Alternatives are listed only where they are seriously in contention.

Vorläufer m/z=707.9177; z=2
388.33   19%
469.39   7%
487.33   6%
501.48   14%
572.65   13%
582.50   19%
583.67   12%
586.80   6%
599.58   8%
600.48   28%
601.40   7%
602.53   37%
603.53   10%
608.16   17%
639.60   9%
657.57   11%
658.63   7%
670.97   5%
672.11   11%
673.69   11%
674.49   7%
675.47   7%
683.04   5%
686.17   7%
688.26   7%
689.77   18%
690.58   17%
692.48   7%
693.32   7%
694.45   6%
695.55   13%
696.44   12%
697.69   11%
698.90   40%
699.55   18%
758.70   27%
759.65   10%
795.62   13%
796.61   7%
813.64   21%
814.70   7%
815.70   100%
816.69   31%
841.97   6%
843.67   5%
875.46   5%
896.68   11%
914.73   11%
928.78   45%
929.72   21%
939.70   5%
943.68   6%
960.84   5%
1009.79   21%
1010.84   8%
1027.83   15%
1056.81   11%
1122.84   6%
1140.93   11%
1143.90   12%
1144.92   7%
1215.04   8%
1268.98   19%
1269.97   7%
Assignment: SLASQLGGVTILQK
Confidence in the match: 99%
Alternative assignments: none
Modifications: none | Elemental formula: C62H111N17O20 | Backbone bonds with an ion: 11 of 13 | Stretches of unproven order: S1-L2, G8-V9
Labelled peaks: y8+ at 815.70 | y9+ at 928.78 | precursor-H2O++ at 698.90 | y5+ at 602.53 | y8+ iso1 at 816.69 | b6+ at 600.48 | y7+ at 758.70 | b9+ at 813.64 | y9+ iso1 at 929.72 | b11-H2O+ at 1009.79 | b13+ at 1268.98 | b6-H2O+ at 582.50 | y3+ at 388.33 | y12++ at 608.16 | b11+ at 1027.83 | y4+ at 501.48 | b9-H2O+ at 795.62 | y11++ or a6+ at 572.65 | y11+ at 1143.90 | y10+ at 1056.81 | b10+ at 914.73 | b7+ at 657.57 | b12+ at 1140.93 | b10-H2O+ at 896.68 | y7+ iso1 at 759.65 | y5+ iso1 at 603.53 | b7-H2O+ at 639.60 | y12+ at 1215.04 | b13+ iso1 at 1269.97 | b5-H2O+ at 469.39 | b9+ iso1 at 814.70 | y11+ iso1 at 1144.92 | b6+ iso1 at 601.40 | b12-H2O+ at 1122.84 | b5+ at 487.33

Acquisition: Source organism: Selaginella moellendorffii. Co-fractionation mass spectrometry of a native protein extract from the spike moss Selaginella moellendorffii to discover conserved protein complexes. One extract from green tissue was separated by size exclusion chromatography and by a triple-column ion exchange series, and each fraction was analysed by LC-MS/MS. Conditions of this sample: run type: fraction series; material: green tissue; extract: native protein extract, size exclusion chromatography; fraction: SEC fraction 20. Digested with trypsin. The mass spectrometer was Orbitrap Fusion Lumos. Fragment tolerance: 0.5 m/z.